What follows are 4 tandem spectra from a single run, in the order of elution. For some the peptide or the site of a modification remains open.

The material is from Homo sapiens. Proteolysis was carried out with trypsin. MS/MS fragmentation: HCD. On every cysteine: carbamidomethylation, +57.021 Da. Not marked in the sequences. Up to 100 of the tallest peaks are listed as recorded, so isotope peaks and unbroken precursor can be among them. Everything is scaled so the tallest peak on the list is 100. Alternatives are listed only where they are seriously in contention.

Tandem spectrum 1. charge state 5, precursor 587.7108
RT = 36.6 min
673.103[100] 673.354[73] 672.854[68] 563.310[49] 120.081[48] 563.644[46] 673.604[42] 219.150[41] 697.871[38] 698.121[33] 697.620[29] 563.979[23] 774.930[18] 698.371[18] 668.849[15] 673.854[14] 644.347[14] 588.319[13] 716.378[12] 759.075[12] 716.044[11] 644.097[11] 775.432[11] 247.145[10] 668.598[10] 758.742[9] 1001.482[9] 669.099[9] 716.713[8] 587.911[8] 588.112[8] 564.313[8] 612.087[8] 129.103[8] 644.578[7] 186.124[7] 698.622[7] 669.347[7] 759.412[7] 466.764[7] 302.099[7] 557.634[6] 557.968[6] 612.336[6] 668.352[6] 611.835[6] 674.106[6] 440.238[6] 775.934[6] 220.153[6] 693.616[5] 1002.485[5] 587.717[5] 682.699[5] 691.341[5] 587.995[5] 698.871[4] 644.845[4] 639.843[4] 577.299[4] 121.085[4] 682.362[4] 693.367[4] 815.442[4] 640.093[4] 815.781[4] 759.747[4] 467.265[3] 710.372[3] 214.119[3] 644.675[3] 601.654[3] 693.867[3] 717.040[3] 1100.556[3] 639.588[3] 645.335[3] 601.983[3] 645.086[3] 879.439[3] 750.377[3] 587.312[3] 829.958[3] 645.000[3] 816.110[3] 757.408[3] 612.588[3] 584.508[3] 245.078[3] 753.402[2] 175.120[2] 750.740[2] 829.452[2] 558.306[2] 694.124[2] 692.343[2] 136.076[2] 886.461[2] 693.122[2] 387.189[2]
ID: FVDEGIKTLEDLRKNEDKLNHHQR [near certain]
Molecular formula: C126H204N40O41
Monoisotopic mass: 2933.5108 Da
Assigned peaks: 563.31 is y13+++ | 120.08 is imm. F | 563.64 is y13+++ isotope | 219.15 is a2 | 563.98 is y13+++ 2nd isotope | 716.38 is y17+++ isotope | 759.08 is y18+++ isotope | 716.04 is y17+++ | 247.15 is b2 | 758.74 is y18+++ | 716.71 is y17+++ 2nd isotope | 564.31 is y13+++ 3rd isotope | 759.41 is y18+++ 2nd isotope | 466.76 is y7++ | 302.10 is internal DEG | 440.24 is y3 | 220.15 is a2 isotope | 682.70 is y16+++ isotope | 691.34 is y5 | 577.30 is y4 | 121.09 is imm. F isotope | 682.36 is y16+++ | 815.44 is y20+++ | 815.78 is y20+++ isotope | 759.75 is y18+++ 3rd isotope | 467.27 is y7++ isotope | 601.65 is y14+++ | 601.98 is y14+++ isotope | 816.11 is y20+++ 2nd isotope | 175.12 is y1 | 692.34 is y5 isotope

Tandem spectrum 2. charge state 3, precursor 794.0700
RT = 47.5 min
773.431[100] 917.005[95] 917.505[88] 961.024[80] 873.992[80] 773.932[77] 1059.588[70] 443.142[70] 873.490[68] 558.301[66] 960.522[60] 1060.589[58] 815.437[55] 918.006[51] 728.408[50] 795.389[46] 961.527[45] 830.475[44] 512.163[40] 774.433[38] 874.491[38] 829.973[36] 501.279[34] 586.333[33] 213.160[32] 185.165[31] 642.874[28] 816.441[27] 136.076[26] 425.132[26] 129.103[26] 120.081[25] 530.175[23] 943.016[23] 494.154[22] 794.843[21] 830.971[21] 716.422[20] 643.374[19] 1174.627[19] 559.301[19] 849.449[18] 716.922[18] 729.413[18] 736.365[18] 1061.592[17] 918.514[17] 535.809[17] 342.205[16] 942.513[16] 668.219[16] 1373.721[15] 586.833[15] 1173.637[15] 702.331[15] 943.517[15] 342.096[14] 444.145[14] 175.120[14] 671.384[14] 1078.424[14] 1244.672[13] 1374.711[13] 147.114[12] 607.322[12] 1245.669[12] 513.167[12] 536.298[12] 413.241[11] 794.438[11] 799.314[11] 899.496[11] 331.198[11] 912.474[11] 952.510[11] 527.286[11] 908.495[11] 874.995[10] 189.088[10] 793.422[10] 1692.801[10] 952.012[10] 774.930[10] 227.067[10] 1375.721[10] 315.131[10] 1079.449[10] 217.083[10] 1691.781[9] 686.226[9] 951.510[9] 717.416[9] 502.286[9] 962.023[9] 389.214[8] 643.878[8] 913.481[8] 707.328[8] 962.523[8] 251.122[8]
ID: QDDTSSSINFLTRVSGIGPSAAR isolated at M+1 [very likely]; alternatively Q(deam)DDTSSSINFLTRVSGIGPSAAR [long shot]
The extra dalton could be deamidation or an isotope peak.
Molecular formula: C99H163N31O37
Monoisotopic mass: 2378.1826 Da
Assigned peaks (first sequence): 773.43 is y15++ | 917.01 is y18++ | 917.51 is y18++ isotope | 961.02 is y19++ isotope | 873.99 is y17++ isotope | 773.93 is y15++ isotope | 443.14 is b4-NH3 | 873.49 is y17++ | 558.30 is y6 | 960.52 is y19++ | 815.44 is y9 | 918.01 is y18++ 2nd isotope | 728.41 is y8 | 961.53 is y19++ 2nd isotope | 830.48 is y16++ isotope | 774.43 is y15++ 2nd isotope | 874.49 is y17++ 2nd isotope | 829.97 is y16++ | 501.28 is y5 | 586.33 is y12++ | 642.87 is y13++ | 816.44 is y9 isotope | 120.08 is imm. F | 530.18 is b5-NH3 | 830.97 is y16++ 2nd isotope | 643.37 is y13++ isotope | 559.30 is y6 isotope | 729.41 is y8 isotope | 918.51 is y18++ 3rd isotope | 535.81 is y11++ | 586.83 is y12++ isotope | 342.10 is b3-NH3 | 444.15 is b4-NH3 isotope | 175.12 is y1 | 671.38 is y7 | 952.51 is y19-H2O++ 2nd isotope | 908.50 is y18-NH3++ | 875.00 is y17++ 3rd isotope | 189.09 is internal TS | 952.01 is y19-H2O++ isotope | 774.93 is y15++ 3rd isotope | 227.07 is b2-NH3 | 217.08 is internal DT | 1691.78 is b16-NH3 | 951.51 is y19-H2O++ | 502.29 is y5 isotope | 962.02 is y19++ 3rd isotope | 643.88 is y13++ 2nd isotope

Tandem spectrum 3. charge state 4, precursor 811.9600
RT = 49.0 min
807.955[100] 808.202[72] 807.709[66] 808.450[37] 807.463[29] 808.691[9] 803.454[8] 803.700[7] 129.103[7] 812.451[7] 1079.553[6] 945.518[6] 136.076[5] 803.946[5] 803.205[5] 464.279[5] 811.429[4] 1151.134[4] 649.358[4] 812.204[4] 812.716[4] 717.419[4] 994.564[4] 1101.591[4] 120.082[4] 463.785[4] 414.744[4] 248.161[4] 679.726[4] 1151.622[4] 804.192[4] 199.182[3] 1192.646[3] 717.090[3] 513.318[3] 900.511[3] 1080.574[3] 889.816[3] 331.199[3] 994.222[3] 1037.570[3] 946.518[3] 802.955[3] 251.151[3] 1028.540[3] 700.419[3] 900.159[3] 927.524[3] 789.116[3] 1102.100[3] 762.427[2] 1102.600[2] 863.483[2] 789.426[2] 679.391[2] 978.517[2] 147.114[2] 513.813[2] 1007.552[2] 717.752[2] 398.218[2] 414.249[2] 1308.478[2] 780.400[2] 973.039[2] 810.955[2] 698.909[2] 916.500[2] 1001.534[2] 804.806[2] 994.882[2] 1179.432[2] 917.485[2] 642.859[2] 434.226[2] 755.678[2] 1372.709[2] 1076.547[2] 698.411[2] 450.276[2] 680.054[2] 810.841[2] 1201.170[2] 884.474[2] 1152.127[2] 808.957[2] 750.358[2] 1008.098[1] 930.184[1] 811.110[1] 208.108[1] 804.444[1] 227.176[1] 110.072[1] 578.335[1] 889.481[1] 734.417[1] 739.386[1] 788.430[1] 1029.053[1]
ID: QPKLLHQVVEQLQKVHFITDTLSKGETK [near certain]
Molecular formula: C146H242N40O43
Monoisotopic mass: 3243.7979 Da
Assigned peaks: 807.96 is precursor-NH3++++ isotope | 808.20 is precursor-NH3++++ 2nd isotope | 807.71 is precursor-NH3++++ | 808.45 is precursor-NH3++++ 3rd isotope | 807.46 is precursor-H2O++++ | 129.10 is y1-H2O | 1079.55 is y10 | 464.28 is b8-NH3++ | 1151.13 is y20++ | 649.36 is y6 | 1101.59 is y19++ | 120.08 is imm. F | 463.79 is b8-H2O++ | 414.74 is b7-NH3++ | 248.16 is y2 | 1192.65 is y11 | 513.32 is b9-H2O++ | 1028.54 is y18-NH3++ | 700.42 is b6-NH3 | 927.52 is b8-NH3 | 1102.10 is y19++ isotope | 762.43 is y7 | 1102.60 is y19++ 2nd isotope | 863.48 is y8 | 978.52 is y9 | 147.11 is y1 | 513.81 is b9-NH3++ | 398.22 is y11+++ | 414.25 is b7-H2O++ | 973.04 is y17++ | 698.91 is b12-NH3++ | 916.50 is y16++ | 434.23 is y4 | 755.68 is y26++++ | 698.41 is b12-H2O++ | 450.28 is b4-NH3 | 208.11 is b2-H2O | 110.07 is imm. H | 578.34 is b10-NH3++ | 788.43 is y14++

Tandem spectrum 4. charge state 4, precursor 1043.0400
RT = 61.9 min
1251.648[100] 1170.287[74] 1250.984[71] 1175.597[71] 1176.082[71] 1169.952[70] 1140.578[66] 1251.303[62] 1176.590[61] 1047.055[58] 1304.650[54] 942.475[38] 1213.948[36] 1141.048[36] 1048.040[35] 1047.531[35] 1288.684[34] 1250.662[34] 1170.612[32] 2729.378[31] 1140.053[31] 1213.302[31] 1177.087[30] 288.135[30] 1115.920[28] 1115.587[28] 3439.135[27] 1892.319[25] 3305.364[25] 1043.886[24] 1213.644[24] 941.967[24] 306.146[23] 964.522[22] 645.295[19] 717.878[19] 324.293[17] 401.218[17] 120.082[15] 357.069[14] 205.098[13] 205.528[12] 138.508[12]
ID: GFTINEYTIRPLGVTGVAGEPLPVDSEKDIFDYIQWK isolated at M+1 [long shot]; alternatively GFTINEYTIRPLGVTGVAGEPLPVDSEKDIFDYIQ(deam)WK [long shot]
The extra dalton could be deamidation or an isotope peak.
Assigned peaks (first sequence): 1175.60 is y20++ | 1047.06 is y17++ | 942.48 is y15++ isotope | 1250.66 is y33+++ | 1140.05 is y19++ | 288.14 is b3-H2O | 941.97 is y15++ | 306.15 is b3 | 645.30 is b6-NH3 | 401.22 is b4-H2O | 120.08 is imm. F | 205.10 is b2